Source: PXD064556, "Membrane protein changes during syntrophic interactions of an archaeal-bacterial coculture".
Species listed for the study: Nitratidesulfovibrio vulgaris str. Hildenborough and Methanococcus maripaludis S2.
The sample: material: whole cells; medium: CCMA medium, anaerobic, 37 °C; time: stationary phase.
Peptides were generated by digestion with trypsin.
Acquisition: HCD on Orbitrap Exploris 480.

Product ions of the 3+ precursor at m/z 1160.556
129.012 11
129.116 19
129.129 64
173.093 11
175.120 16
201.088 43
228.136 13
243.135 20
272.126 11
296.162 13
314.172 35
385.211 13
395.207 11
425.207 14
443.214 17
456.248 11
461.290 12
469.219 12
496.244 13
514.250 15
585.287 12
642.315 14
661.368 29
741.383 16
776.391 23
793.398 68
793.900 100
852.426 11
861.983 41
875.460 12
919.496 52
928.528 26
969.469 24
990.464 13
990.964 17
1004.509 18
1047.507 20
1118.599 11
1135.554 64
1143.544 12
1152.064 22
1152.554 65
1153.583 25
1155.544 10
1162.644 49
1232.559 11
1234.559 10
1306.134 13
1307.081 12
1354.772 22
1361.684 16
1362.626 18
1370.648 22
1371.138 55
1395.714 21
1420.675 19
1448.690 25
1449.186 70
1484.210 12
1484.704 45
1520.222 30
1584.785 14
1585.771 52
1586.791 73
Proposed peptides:
* EALEAAGVEMQSAEFTMVPQNEIEVDAETGRK - 90%
PTMs: none
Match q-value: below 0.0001
Protein's organism: Nitratidesulfovibrio vulgaris
Observed mass: 3478.646 Da
Ion assignments: y4 at 461.290; y6 at 661.368; y7 at 776.391; y8 at 875.460; y9 at 1004.509; y14 at 1585.771; y14(2+) at 793.398; b2 at 201.088; b3 at 314.172; b4 at 443.214; b5 at 514.250; b6 at 585.287; b7 at 642.315; b8 at 741.383; b3-H2O at 296.162; b4-H2O at 425.207; b5-H2O at 496.244; b9-H2O at 852.426; a2 at 173.093; int(AGV) at 228.136; int(EAA) at 272.126; int(ALEA) at 385.211; immonium R at 129.116; y14(2+)+i at 793.900